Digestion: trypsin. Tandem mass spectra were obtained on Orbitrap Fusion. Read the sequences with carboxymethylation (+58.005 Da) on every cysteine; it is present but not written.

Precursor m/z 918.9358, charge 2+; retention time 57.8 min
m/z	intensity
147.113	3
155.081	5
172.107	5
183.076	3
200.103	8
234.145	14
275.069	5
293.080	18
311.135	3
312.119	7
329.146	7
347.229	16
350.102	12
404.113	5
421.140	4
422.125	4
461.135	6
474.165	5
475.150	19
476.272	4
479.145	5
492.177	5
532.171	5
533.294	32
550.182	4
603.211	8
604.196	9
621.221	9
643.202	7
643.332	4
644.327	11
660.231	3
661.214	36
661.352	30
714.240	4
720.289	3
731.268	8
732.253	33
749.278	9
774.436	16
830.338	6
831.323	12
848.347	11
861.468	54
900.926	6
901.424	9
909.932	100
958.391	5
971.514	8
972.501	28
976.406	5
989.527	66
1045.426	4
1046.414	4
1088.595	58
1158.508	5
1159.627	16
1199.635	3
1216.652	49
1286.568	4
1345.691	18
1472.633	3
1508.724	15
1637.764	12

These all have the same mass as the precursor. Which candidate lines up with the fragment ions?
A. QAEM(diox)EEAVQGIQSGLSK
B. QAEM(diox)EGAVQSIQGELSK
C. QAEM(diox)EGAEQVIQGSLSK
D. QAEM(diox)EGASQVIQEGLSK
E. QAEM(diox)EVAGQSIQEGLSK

Answer: B, QAEM(diox)EGAVQSIQGELSK.

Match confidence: 90%
Peak annotations:
147.11	y1+
172.11	a2+
183.08	b2-NH3+
200.10	b2+
234.15	y2+
275.07	internal EM(diox)-H2O
293.08	internal EM(diox)
311.14	b3-H2O+
312.12	b3-NH3+
329.15	b3+
347.23	y3+
350.10	internal M(diox)EG
404.11	internal EM(diox)E-H2O
421.14	internal M(diox)EGA
422.13	internal EM(diox)E
474.17	b4-H2O+
475.15	b4-NH3+
476.27	y4+
479.15	internal EM(diox)EG
492.18	b4+
533.29	y5+
603.21	b5-H2O+
604.20	b5-NH3+
621.22	b5+
644.33	y6-NH3+
660.23	b6-H2O+
661.21	b6-NH3+
661.35	y6+
731.27	b7-H2O+
732.25	b7-NH3+
749.28	b7+
774.44	y7+
830.34	b8-H2O+
831.32	b8-NH3+
848.35	b8+
861.47	y8+
909.93	precursor-H2O++
958.39	b9-H2O+
971.51	y9-H2O+
972.50	y9-NH3+
976.41	b9+
989.53	y9+
1045.43	b10-H2O+
1046.41	b10-NH3+
1088.60	y10+
1158.51	b11-H2O+
1159.63	y11+
1199.64	y12-NH3+
1216.65	y12+
1286.57	b12-H2O+
1345.69	y13+
1472.63	b14-H2O+
1508.72	y14+
1637.76	y15+